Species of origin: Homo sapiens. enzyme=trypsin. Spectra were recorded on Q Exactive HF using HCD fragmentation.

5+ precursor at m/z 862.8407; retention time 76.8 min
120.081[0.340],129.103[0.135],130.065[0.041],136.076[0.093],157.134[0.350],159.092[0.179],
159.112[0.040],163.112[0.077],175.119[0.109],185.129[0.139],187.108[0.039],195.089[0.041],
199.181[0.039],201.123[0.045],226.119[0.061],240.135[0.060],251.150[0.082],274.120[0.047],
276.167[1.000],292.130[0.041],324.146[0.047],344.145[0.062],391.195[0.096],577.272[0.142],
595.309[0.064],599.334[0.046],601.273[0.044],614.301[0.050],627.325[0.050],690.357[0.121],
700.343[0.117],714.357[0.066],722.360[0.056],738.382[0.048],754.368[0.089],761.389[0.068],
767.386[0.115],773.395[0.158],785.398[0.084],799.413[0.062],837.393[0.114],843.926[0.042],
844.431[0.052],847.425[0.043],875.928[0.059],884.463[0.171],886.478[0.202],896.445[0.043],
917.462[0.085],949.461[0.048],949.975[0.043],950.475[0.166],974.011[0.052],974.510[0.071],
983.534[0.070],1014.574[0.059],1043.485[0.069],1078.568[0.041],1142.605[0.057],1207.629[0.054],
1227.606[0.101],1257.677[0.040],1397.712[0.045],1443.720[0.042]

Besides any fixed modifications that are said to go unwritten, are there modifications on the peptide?
Yes, specifically oxidation on M33.

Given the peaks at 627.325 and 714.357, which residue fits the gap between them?
A gap of 87.032 fits serine (S), residue mass 87.032.

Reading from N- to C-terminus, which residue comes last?
R (arginine).

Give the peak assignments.
175.12 y1 +R, 276.17 y2 +T, 391.20 y3 +D, 577.27 y4 +W, 690.36 y5 +I, 837.39 y6 +M(ox), 950.48 y7 +L, 1078.57 y8 +K, 754.37 y12^2, 847.43 y14^2 +SV, 875.93 y15^2 +G, 949.46 y16^2 +F, 185.13 b2 +AI, 627.33 b6, 714.36 b7 +S, 785.40 b8 +A, 884.46 b9 +V, 983.53 b10 +V, 1227.61 b12 +ED, 614.30 b12^2, 1397.71 b14 +VA, 917.46 b17^2 +WHL, 974.01 b18^2 +L, 738.38 b20^3 +HE, 767.39 b21^3 +S, 773.40 y6-64, 886.48 y7-64, 1014.57 y8-64, 595.31 y9-17^2, 1443.72 y12-64, 843.93 y15-64^2, 157.13 a2, 599.33 a6, 159.11 internal SV-28, 187.11 internal SV, 195.09 internal GH, 201.12 internal SL, 251.15 internal HL, 274.12 internal FGS-18, 292.13 internal FGS, 324.15 internal WH, 344.15 internal VED, 120.08 imm. F, 159.09 imm. W, 844.43 y15-64^2 13C, 974.51 b18^2 13C

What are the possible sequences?
AIFTGHSAVVEDVAWHLLHESLFGSVADDQKLM(ox)IWDTR (prob. 90%)

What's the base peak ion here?
At m/z 276.167 the ion is y2, which denotes the last 2 residues (TR), charge 1+.

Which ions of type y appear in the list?
y1, y2, y3, y4, y5, y6, y7, y8, y12, y14, y15 and y16.

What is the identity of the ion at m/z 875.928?
The signal at m/z 875.928 corresponds to y15^2, namely the last 15 residues (GSVADDQKLMIWDTR), charge 2+.